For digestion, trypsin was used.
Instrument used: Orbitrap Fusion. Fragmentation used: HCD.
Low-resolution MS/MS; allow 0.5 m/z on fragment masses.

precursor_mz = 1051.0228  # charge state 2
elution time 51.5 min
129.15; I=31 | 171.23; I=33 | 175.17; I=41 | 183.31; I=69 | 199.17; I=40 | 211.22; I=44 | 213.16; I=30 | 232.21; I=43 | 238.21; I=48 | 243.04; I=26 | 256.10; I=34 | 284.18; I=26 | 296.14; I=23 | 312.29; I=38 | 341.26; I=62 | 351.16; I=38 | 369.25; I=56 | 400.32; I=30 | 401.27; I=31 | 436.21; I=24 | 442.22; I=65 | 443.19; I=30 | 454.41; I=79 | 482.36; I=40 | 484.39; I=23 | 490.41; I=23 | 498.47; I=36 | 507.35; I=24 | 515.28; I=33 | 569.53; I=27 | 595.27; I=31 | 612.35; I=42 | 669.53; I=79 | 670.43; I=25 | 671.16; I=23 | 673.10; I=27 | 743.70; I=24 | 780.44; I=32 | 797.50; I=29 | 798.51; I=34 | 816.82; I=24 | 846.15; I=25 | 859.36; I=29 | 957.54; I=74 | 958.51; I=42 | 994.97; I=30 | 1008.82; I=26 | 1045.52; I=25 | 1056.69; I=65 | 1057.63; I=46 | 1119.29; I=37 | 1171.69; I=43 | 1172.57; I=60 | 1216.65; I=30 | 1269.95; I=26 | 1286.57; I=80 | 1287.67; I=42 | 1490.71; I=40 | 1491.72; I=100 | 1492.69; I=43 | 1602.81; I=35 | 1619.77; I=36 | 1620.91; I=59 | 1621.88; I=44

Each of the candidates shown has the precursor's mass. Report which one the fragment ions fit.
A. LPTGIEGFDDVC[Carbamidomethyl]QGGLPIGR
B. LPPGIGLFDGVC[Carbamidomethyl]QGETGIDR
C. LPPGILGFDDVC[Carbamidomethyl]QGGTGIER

The answer is A, LPTGIEGFDDVC[Carbamidomethyl]QGGLPIGR.

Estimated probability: 99%
Annotated peaks: 1286.57 [y12+], 669.53 [y7+], 957.54 [y9+], 183.31 [a2+], 442.22 [y4+], 1056.69 [y10+], 341.26 [a4+], 369.25 [b4+], 1057.63 [y10+ 13C], 211.22 [b2+], 232.21 [y2+], 1171.69 [y11+], 1287.67 [y12+ 13C], 612.35 [y6+], 958.51 [y9+ 13C], 175.17 [y1+], 1490.71 [y14+], 482.36 [b5+], 312.29 [b3+], 351.16 [b4-H2O+], 1619.77 [y15+], 797.50 [y8+ or b8-H2O+], 284.18 [a3+], 670.43 [y7+ 13C], 1045.52 [b10+]